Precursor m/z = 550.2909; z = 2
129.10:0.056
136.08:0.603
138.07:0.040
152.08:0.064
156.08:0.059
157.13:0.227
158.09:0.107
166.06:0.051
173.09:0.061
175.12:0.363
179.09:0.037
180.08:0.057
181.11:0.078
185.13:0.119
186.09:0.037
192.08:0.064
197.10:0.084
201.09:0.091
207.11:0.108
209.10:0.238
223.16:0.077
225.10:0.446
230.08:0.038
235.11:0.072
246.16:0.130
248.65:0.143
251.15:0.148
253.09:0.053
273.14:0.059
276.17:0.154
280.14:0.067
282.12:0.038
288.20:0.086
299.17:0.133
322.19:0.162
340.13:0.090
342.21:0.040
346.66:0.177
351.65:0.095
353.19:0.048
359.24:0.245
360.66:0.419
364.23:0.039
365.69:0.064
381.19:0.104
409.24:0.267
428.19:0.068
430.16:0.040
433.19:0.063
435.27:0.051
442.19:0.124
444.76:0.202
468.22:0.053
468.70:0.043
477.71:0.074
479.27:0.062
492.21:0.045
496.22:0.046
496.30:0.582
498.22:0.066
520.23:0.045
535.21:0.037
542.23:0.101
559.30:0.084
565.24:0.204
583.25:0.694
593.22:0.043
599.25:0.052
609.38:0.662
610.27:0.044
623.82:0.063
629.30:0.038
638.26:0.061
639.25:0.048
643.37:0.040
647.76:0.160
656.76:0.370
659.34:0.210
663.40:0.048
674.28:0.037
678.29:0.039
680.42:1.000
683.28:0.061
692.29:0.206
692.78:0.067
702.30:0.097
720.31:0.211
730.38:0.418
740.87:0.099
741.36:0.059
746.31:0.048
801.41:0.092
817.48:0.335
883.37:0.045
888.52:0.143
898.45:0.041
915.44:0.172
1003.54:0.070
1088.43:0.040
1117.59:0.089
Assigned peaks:
- 157.13: a(2)
- 158.09: y(1)-NH3
- 175.12: y(1)
- 185.13: b(2)
- 276.17: y(2)
- 299.17: b(3)
- 365.69: y(6)++
- 520.23: y(4)
- 730.38: y(6)
- 801.41: y(7)
- 915.44: y(8)
Sequence: ALNAPIEDTR (leaning, 75%)
Precursor neutral mass: 1098.567 Da

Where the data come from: Species in the dataset: Legionella pneumophila subsp. pneumophila and Legionella pneumophila subsp. pneumophila str. Philadelphia 1. Protein cleavage by trypsin. For these measurements the instrument was Orbitrap Exploris 240.